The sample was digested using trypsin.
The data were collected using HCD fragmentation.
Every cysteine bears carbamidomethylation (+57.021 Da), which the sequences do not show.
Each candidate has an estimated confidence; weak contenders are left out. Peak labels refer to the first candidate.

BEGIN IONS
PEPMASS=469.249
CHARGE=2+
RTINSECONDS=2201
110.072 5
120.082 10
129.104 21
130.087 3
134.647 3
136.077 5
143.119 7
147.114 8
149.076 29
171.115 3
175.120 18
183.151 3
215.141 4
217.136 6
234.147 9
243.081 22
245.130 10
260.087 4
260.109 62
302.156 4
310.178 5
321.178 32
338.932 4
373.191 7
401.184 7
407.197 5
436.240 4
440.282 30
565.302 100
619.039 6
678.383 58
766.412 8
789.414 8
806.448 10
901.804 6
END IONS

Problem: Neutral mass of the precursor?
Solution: Applying (m/z − 1.00728) × 2 yields 936.483 Da.

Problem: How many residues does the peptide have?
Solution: It contains 8 residues.

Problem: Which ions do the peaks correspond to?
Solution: y1 (147.11), y2 (234.15), y3 (321.18), y5 (565.30), y6 (678.38), y7 (806.45), b2 (260.11), b3 (373.19), y1-H2O (129.10), y1-NH3 (130.09), y7-NH3 (789.41), b2-NH3 (243.08), internal PF-CO (217.14), internal PF (245.13), immonium F (120.08)

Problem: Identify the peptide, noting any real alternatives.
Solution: MQLPFSSK
Certainty: 99%